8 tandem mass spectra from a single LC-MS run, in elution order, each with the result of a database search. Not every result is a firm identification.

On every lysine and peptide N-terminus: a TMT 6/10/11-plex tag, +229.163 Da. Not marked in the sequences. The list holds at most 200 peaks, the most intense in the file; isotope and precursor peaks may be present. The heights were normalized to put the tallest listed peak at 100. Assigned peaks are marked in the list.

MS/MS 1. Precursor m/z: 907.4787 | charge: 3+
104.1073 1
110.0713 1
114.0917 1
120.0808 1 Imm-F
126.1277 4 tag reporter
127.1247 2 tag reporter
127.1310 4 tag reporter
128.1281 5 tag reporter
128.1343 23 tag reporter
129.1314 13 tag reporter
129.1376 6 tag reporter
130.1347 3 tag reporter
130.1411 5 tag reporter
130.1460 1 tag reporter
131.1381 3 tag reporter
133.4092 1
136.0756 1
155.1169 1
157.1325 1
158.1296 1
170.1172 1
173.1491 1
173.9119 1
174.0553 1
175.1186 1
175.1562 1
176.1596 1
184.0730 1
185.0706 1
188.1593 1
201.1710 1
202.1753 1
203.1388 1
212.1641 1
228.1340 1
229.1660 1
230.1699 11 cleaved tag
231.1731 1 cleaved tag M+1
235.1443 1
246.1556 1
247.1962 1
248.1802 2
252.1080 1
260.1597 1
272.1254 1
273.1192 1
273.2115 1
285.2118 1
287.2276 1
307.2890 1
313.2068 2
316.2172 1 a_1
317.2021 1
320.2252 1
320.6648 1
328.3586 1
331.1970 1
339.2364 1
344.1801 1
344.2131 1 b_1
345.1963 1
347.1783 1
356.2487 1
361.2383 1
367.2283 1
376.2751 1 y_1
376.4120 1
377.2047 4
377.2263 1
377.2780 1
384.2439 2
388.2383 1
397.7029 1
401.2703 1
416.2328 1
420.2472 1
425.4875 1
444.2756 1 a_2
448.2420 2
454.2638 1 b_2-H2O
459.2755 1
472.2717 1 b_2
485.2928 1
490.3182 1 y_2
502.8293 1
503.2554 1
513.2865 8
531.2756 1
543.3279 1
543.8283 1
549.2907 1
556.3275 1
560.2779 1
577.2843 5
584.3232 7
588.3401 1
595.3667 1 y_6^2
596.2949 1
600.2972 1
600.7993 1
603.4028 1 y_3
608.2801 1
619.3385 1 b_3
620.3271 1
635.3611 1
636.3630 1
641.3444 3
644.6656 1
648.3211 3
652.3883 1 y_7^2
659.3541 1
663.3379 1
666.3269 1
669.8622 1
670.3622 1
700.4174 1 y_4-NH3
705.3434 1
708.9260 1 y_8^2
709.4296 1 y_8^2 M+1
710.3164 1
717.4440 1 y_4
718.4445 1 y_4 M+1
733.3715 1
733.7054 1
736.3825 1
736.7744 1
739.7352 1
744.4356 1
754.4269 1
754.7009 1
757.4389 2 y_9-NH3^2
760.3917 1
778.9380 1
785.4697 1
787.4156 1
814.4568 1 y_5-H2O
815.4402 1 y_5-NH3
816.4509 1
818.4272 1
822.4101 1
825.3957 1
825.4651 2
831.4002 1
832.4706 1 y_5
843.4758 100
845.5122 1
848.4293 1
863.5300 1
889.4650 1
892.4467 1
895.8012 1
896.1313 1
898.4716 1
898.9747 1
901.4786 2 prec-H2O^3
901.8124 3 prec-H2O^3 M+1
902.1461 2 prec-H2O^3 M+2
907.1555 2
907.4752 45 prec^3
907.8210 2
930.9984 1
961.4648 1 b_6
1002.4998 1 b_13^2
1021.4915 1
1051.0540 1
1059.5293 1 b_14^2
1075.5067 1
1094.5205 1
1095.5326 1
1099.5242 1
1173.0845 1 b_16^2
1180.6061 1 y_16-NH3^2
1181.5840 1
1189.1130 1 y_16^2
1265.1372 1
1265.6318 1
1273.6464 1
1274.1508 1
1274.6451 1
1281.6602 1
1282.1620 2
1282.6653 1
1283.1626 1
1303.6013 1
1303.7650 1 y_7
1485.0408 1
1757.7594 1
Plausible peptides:
1. NQFNNNN[Deamidated]NNLNKDNINK	very weak, 10%
2. NQFNNNNN[Deamidated]NLNKDNINK	very weak, 10%
3. NQFNNNNNN[Deamidated]LNKDNINK	very weak, 10%
4. NQFNNN[Deamidated]NNNLNKDNINK	very weak, 10%
5. another sequence or form	weak, 60%
The peaks do not settle the modification site.

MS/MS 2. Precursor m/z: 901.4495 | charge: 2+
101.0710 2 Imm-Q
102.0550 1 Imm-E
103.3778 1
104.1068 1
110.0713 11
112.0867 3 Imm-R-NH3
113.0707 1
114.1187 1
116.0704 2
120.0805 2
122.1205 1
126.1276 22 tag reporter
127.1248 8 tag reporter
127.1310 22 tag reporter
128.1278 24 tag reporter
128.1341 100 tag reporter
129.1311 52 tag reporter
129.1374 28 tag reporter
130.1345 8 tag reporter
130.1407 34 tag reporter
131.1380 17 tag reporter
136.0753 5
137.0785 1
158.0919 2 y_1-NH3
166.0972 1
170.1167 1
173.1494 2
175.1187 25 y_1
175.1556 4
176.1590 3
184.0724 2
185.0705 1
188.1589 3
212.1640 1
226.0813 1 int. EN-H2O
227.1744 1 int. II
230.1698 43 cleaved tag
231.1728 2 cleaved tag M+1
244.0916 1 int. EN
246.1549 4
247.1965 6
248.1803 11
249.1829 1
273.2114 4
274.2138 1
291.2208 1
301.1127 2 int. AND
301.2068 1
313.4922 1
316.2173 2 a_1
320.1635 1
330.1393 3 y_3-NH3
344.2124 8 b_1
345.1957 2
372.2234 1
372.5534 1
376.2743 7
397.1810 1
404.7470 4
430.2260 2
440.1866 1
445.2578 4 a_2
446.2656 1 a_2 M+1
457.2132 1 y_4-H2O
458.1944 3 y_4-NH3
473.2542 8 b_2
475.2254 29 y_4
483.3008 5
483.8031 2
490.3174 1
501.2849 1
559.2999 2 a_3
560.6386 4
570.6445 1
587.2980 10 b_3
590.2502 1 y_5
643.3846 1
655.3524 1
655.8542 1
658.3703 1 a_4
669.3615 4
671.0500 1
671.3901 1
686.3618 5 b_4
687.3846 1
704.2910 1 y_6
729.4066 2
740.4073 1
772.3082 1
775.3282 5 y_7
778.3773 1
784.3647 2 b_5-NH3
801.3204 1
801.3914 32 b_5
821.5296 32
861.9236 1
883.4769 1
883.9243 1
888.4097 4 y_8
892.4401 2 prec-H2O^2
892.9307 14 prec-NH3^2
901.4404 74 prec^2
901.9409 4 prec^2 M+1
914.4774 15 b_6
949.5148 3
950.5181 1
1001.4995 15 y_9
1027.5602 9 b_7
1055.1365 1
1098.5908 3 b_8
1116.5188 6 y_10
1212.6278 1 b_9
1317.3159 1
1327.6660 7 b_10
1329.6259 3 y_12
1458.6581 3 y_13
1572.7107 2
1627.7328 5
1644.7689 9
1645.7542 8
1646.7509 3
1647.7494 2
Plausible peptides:
1. NENVDIIANDQGN[Deamidated]R	very strong, 98%
Elemental formula: C70[13C]4H121N22[15N]O29 | Calculated mass: 1800.8805 Da | Precursor mass error: +2.2 ppm | Bonds covered: 11 of 13 | Protein's organism: Plasmodium falciparum | Stretches of unproven order: Q11-N13

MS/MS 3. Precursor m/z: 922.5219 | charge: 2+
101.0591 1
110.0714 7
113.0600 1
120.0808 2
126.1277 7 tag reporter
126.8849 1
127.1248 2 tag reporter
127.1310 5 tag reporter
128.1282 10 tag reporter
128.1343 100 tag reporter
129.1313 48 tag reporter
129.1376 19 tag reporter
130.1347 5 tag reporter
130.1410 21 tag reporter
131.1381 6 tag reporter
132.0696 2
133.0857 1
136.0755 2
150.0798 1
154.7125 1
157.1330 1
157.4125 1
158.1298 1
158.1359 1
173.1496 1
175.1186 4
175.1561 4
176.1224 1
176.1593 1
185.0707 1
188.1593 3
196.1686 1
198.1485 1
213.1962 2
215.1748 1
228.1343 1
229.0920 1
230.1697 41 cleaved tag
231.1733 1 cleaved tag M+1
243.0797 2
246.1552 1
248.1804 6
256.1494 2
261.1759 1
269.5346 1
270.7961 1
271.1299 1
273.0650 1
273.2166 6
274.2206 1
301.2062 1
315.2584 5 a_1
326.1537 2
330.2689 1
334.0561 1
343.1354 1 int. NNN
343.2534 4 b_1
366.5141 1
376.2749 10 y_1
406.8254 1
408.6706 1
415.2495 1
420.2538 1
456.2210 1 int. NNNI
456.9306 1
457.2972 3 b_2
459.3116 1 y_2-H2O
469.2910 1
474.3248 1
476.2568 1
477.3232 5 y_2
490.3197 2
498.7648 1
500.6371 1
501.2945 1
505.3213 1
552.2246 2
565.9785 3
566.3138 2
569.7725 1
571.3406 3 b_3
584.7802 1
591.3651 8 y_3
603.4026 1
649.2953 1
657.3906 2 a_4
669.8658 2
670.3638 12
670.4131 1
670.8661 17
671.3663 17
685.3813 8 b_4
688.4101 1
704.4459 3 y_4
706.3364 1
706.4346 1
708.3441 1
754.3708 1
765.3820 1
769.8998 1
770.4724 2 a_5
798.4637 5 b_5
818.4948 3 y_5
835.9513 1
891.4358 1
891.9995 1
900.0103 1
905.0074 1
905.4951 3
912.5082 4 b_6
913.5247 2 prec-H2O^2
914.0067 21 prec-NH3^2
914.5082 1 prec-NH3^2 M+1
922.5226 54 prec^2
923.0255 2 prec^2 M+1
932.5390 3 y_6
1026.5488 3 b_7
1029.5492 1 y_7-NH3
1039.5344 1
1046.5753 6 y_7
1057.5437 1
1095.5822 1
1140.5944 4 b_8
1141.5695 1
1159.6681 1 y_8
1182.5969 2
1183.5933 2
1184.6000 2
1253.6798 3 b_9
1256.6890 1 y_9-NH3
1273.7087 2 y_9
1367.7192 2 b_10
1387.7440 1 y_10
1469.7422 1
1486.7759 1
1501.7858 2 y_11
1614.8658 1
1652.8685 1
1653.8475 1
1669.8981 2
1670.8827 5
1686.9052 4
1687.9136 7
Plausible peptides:
1. LNNNINNNINTK	very strong, 99%
Elemental formula: C72[13C]8H136N22[15N]2O25 | Calculated mass: 1843.0318 Da | Precursor mass error: -1.4 ppm | Bonds covered: 11 of 11 | Protein's organism: Plasmodium falciparum | Stretches of unproven order: none

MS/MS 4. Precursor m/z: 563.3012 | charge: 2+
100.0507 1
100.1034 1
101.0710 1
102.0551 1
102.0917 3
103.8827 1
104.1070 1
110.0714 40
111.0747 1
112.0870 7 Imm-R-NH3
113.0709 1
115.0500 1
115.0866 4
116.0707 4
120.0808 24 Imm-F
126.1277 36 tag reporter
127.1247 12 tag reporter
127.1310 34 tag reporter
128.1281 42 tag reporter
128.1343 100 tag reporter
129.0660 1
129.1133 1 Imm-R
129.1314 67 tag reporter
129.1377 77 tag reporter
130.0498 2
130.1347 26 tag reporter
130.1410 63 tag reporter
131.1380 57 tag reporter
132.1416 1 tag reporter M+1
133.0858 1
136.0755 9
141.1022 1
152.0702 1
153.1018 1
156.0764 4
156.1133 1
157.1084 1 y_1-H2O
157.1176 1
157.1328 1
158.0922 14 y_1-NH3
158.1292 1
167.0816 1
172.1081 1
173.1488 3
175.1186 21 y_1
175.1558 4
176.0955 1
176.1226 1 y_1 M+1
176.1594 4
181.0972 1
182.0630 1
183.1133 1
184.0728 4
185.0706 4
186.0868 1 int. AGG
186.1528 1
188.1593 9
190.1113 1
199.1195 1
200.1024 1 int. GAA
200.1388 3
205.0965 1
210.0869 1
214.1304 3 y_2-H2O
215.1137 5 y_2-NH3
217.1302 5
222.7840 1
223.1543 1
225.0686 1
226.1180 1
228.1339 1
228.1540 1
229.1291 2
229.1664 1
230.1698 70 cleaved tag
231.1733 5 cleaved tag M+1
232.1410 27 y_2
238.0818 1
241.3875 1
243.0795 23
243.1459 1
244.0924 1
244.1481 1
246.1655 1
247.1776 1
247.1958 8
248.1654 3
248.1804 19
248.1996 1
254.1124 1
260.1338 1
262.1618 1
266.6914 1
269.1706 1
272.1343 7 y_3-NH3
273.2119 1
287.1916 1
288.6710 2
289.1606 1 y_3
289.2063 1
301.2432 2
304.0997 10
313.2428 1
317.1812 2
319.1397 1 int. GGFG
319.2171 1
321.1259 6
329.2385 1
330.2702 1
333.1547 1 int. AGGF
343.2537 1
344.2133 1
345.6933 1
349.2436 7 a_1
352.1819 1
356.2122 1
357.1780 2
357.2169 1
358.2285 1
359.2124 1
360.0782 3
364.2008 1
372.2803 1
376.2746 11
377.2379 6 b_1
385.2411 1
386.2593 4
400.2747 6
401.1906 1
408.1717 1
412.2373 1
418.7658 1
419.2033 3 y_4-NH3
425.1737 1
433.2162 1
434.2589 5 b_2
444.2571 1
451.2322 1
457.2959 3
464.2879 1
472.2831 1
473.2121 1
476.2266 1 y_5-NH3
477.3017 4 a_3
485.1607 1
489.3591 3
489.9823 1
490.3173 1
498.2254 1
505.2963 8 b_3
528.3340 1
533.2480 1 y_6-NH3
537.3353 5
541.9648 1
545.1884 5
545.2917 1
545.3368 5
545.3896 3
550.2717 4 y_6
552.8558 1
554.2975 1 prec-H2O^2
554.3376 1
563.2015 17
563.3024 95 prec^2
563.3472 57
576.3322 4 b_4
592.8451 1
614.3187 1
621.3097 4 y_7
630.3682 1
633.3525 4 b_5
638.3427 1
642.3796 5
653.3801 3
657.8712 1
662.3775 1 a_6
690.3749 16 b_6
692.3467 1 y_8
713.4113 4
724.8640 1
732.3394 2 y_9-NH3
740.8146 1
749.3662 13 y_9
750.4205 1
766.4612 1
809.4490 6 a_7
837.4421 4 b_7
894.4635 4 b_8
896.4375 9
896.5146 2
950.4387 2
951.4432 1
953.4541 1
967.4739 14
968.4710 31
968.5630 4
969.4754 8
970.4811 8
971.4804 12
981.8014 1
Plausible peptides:
1. FGAAGGFGGR	very strong, 99%
Elemental formula: C48[13C]4H77N14[15N]O13 | Calculated mass: 1124.5930 Da | Precursor mass error: -4.6 ppm | Bonds covered: 9 of 9 | Protein's organism: Homo sapiens | Stretches of unproven order: none

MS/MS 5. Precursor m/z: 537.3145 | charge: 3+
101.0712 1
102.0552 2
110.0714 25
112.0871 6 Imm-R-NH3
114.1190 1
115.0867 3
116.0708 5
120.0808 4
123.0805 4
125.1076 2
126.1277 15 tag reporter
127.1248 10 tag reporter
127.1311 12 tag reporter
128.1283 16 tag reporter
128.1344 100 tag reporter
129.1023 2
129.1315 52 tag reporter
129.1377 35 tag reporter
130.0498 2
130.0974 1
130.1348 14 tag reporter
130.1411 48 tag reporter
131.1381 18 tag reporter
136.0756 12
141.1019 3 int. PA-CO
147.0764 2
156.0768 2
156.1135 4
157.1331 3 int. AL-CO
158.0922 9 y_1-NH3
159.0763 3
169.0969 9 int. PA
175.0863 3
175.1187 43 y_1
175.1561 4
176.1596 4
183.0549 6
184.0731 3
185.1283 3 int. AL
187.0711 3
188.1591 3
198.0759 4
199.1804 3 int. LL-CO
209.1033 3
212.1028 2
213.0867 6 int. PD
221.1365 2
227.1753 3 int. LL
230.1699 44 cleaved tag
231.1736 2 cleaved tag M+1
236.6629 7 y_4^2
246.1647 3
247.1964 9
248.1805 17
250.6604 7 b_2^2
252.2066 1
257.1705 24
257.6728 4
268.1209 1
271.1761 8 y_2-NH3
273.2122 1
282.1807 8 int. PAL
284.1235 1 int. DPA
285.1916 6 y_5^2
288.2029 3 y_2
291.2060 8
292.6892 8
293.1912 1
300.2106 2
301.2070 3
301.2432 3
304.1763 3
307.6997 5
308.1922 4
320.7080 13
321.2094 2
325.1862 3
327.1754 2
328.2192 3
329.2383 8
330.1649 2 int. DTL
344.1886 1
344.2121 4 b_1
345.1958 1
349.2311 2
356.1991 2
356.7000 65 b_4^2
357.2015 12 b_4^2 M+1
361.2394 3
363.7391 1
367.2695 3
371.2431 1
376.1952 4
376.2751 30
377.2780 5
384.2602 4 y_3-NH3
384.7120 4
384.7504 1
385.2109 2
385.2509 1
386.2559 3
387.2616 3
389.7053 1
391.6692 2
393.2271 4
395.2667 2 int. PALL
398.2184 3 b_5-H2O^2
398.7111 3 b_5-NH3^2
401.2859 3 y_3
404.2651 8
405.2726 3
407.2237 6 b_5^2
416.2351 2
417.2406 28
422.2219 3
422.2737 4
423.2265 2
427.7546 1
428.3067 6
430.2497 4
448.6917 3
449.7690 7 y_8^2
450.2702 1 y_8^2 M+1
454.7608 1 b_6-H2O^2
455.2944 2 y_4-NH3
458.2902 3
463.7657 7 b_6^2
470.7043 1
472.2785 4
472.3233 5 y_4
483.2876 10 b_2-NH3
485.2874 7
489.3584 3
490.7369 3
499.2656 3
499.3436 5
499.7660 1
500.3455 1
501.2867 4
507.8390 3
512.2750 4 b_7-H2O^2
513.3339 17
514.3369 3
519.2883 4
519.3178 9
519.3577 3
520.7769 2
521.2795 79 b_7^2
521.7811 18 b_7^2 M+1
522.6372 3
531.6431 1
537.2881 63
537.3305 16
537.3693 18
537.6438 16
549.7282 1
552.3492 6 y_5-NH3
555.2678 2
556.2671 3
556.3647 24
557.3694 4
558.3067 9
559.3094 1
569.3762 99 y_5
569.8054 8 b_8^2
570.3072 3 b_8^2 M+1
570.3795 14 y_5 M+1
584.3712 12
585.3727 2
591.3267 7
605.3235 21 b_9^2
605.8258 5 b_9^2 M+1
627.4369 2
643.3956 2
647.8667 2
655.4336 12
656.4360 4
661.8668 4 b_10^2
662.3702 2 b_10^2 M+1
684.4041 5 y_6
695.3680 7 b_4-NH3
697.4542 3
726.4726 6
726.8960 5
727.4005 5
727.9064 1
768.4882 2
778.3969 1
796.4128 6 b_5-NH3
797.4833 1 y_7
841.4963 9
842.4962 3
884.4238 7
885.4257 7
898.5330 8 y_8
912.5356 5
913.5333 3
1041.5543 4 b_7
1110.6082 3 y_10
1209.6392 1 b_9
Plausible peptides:
1. NRPDTLDPALLR	very strong, 99%
Elemental formula: C67[13C]4H121N20[15N]O21 | Calculated mass: 1608.9150 Da | Precursor mass error: +4.1 ppm | Bonds covered: 10 of 11 | Protein's organism: Plasmodium falciparum | Stretches of unproven order: P3-D4

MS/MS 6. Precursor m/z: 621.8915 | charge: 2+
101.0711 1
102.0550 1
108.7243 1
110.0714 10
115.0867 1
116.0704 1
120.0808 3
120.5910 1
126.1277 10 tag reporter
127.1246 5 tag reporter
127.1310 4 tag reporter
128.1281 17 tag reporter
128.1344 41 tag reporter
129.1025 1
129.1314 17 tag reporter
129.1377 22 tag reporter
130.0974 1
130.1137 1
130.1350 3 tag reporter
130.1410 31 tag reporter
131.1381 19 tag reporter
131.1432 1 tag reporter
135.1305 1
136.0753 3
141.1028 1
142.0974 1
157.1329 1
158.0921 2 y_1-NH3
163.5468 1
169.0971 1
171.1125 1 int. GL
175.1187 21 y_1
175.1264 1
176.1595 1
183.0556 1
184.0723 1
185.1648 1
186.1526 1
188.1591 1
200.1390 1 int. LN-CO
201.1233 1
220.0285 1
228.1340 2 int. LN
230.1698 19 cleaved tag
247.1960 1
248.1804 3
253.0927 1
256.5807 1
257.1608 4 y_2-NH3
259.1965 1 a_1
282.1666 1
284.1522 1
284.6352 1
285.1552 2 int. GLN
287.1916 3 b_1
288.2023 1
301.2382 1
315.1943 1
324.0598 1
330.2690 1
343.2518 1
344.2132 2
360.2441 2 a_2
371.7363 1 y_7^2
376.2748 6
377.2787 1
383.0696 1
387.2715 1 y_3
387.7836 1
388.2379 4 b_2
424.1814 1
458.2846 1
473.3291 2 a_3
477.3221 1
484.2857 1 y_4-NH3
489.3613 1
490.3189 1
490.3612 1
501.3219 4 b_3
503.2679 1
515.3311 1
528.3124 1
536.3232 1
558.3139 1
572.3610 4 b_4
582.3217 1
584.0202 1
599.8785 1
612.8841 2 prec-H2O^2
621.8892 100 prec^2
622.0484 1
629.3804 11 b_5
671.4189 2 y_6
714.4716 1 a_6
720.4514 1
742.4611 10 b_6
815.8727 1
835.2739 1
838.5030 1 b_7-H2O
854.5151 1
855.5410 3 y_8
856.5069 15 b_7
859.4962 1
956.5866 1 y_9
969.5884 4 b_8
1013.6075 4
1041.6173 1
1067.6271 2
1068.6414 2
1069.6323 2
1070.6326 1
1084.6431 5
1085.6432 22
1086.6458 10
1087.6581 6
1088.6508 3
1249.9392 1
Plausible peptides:
1. GTIAGLNIVR	very strong, 99%
Elemental formula: C52[13C]4H100N15[15N]O15 | Calculated mass: 1241.7659 Da | Precursor mass error: +2.1 ppm | Bonds covered: 9 of 9 | Protein's organism: Plasmodium falciparum | Stretches of unproven order: none

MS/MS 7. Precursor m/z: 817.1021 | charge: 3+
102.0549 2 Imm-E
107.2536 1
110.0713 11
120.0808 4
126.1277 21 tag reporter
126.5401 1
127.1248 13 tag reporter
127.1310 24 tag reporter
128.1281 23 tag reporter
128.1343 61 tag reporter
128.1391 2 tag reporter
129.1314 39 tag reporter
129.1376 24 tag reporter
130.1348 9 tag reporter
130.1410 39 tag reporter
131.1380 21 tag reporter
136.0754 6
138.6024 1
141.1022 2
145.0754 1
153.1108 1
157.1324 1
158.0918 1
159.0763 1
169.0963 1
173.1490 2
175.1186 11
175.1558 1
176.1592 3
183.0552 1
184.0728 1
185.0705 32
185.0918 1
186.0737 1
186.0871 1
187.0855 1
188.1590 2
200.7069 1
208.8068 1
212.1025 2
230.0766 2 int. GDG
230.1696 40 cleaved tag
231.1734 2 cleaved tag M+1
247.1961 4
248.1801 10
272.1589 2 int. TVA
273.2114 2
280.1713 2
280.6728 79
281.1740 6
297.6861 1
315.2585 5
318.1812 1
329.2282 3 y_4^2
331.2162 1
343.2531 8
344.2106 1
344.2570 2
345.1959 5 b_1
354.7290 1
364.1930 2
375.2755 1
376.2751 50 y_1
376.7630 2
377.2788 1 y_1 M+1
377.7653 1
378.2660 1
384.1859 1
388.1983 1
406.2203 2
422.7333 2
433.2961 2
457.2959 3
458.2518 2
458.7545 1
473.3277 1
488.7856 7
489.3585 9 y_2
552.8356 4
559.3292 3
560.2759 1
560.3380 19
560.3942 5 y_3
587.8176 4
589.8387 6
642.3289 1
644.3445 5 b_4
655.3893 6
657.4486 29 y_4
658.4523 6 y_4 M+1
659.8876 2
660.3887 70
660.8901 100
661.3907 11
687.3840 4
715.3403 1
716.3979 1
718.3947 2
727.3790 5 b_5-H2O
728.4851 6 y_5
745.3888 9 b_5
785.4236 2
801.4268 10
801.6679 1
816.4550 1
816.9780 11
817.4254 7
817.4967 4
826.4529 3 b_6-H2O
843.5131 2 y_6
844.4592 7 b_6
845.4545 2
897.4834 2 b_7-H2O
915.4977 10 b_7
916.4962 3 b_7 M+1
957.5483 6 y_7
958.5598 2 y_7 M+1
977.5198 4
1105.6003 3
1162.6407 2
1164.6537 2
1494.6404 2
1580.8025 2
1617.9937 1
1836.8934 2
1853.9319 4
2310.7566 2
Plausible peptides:
1. DLGETVAM[Oxidation]TGDGVNDAPALK as its M+1 isotope	very strong, 99%
Elemental formula: C98[13C]8H176N24[15N]2O37S | Calculated mass: 2447.2620 Da | Bonds covered: 12 of 19 | Stretches of unproven order: L2-E4, M8-V13

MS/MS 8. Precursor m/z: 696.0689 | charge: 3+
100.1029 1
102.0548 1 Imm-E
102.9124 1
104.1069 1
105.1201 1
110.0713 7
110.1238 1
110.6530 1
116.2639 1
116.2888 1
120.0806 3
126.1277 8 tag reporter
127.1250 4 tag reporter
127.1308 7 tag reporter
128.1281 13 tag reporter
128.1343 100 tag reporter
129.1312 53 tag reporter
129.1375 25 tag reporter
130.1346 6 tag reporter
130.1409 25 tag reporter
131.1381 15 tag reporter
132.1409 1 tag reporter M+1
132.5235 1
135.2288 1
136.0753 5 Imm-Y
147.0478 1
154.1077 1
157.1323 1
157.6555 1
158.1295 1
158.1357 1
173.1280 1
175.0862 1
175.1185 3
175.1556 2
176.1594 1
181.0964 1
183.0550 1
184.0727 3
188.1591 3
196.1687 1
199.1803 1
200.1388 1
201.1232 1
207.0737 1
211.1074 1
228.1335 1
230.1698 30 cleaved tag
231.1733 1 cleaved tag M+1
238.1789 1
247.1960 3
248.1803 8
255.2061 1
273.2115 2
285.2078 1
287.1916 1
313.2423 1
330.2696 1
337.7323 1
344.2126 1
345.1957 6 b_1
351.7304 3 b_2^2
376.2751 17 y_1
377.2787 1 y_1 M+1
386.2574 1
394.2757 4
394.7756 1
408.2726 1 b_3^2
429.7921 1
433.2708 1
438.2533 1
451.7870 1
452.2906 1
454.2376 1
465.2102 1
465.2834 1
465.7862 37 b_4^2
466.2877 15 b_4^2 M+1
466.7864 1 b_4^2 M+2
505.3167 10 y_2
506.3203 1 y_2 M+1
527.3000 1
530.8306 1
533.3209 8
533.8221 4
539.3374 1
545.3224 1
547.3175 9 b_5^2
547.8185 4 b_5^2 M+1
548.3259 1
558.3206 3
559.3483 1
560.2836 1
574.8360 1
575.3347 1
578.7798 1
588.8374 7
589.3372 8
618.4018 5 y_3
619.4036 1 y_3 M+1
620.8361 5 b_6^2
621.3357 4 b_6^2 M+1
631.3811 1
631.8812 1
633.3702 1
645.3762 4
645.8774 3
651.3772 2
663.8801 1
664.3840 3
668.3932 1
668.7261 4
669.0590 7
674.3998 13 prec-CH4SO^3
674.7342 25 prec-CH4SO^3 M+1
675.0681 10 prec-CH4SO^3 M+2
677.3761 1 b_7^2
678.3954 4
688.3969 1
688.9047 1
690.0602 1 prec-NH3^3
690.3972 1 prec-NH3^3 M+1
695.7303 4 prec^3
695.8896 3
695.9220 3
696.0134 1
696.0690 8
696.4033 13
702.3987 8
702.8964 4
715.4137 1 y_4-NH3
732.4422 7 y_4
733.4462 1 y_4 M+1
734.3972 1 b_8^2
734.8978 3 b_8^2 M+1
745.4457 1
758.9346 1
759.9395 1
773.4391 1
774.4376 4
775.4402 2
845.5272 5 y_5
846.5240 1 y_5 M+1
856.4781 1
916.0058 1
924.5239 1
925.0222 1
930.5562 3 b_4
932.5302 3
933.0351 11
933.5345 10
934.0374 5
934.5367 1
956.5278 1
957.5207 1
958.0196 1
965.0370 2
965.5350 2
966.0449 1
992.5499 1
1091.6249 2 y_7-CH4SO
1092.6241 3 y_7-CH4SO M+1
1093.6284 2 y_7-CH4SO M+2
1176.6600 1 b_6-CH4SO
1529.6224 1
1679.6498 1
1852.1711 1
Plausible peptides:
1. DKIDYM[Oxidation]LNLEK as its M+1 isotope	very strong, 99%
Elemental formula: C85[13C]12H160N17[15N]3O27S | Calculated mass: 2084.1796 Da | Bonds covered: 10 of 10 | Protein's organism: Plasmodium falciparum | Stretches of unproven order: none

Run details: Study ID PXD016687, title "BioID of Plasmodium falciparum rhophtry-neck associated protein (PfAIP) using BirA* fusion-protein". Source species: Plasmodium falciparum. Sample details: material: schizont-infected erythrocytes; genotype: PfAIP-2xFKBP-GFP with mCherry-FRB-BirA* ligase; extract: streptavidin enrichment of biotinylated proteins; method: TMT labelling, nanoLC-MS/MS Q Exactive Plus, positive DDA; mixed samples: rapalog-treated and untreated. Digestion protease: trypsin.